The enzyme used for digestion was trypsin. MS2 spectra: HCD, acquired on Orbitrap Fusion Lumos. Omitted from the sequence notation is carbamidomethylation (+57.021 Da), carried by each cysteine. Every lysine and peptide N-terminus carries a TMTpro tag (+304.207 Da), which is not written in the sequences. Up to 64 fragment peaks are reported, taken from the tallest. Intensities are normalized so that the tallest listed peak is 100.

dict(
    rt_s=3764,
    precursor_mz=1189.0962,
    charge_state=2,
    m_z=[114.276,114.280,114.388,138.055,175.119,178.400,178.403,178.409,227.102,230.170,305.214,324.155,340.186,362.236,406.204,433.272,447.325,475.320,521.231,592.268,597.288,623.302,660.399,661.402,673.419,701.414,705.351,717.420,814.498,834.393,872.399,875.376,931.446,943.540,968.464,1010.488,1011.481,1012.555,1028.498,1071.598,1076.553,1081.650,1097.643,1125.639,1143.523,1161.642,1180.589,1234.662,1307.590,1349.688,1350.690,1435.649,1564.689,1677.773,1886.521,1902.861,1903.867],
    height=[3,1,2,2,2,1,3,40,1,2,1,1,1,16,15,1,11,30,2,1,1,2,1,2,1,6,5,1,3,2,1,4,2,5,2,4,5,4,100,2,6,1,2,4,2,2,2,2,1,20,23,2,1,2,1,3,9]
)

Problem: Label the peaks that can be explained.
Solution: {"175.119": "y1", "406.204": "y4", "521.231": "y5", "592.268": "y6", "705.351": "y7", "834.393": "y8", "931.446": "y9", "1028.498": "y10", "1143.523": "y11", "1902.861": "y17", "362.236": "b1", "475.320": "b2", "701.414": "b4", "814.498": "b5", "943.540": "b6", "1071.598": "b7", "1234.662": "b8", "1349.688": "b9", "1010.488": "y10-H2O", "1011.481": "y10-NH3", "447.325": "a2", "673.419": "a4", "1180.589": "parent-NH3 2+", "227.102": "internal PE", "324.155": "internal PPE", "340.186": "internal IPE", "597.288": "internal PELEQ", "623.302": "internal PPELAD", "305.214": "tag ion", "1350.690": "b9 isotope"}

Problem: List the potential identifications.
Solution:
1) GIPELEQYDPPELADSSGR	very strong, 99%

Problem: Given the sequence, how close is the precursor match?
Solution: The calculated m/z equals 1189.0958; accordingly, the error equals +0.4 ppm.

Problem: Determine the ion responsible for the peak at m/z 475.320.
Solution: m/z 475.320 corresponds to b2, i.e. the first 2 residues (GI), charge 1+.